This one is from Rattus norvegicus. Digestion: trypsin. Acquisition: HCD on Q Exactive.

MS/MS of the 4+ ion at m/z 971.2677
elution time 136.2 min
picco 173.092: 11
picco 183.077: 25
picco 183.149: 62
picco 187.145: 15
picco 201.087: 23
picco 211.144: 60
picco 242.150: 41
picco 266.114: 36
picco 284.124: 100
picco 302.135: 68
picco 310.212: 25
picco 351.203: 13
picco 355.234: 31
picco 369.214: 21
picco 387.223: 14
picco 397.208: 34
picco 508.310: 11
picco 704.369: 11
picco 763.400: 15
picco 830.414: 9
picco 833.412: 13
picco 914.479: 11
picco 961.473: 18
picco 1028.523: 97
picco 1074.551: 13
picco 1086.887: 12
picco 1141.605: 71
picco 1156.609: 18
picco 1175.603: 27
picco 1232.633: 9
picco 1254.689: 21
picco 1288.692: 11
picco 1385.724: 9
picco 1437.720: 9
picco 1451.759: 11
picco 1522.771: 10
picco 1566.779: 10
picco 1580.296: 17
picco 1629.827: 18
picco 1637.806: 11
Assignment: EATIPIVNGLSDLYH[+57.0215]PIQILADYLTLQEHYGSLK (long shot, 30%)
Precursor neutral mass: 3881.042 Da
Peak assignments:
284.124	b3-H2O
302.135	b3
183.149	internal IP-CO
211.144	internal IP
242.150	internal IQ
397.208	b4-H2O
355.234	internal IQI
1175.603	y10
310.212	internal PIV
183.077	b2-H2O
201.087	b2
1156.609	y30+++
961.473	y8
387.223	y4-NH3
1074.551	y9
833.412	y7
1288.692	y11
1451.759	y12
704.369	y6
1637.806	y14
173.092	a2
1566.779	y13
1522.771	y26++
1437.720	y24++
1385.724	y23-NH3++